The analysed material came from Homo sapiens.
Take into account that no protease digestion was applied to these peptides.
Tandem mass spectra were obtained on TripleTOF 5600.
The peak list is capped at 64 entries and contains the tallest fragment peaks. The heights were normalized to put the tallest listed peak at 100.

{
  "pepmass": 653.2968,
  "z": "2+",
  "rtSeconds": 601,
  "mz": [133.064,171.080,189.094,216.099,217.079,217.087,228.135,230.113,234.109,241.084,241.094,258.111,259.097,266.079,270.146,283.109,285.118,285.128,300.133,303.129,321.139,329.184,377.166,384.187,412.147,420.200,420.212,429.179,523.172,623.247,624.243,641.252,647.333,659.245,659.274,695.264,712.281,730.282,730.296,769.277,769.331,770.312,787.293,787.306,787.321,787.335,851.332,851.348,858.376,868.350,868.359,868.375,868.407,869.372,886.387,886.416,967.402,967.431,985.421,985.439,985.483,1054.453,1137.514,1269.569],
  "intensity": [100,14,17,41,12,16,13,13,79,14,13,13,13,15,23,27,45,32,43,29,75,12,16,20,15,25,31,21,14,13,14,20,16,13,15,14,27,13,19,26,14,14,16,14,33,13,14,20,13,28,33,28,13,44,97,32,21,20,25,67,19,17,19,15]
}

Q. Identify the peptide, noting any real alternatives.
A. NGQEETAGVVSTN
Reliability: near certain

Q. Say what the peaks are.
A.
- 133.064: y1
- 216.099: y2-18
- 217.079: y2-17
- 228.135: AGV internal
- 230.113: TAG internal
- 234.109: y2
- 241.084: EE-18 internal
- 258.111: QE internal
- 259.097: EE internal
- 283.109: b3-17
- 300.133: b3
- 303.129: y3-18
- 321.139: y3
- 329.184: TAGV internal
- 412.147: b4-17
- 420.212: y4
- 429.179: b4
- 641.252: b6-18
- 647.333: y7
- 659.274: b6
- 712.281: b7-18
- 730.296: b7
- 769.331: b8-18
- 770.312: b8-17
- 787.321: b8
- 868.375: b9-18
- 869.372: b9-17
- 886.387: b9
- 967.431: b10-18
- 985.439: b10
- 1054.453: b11-18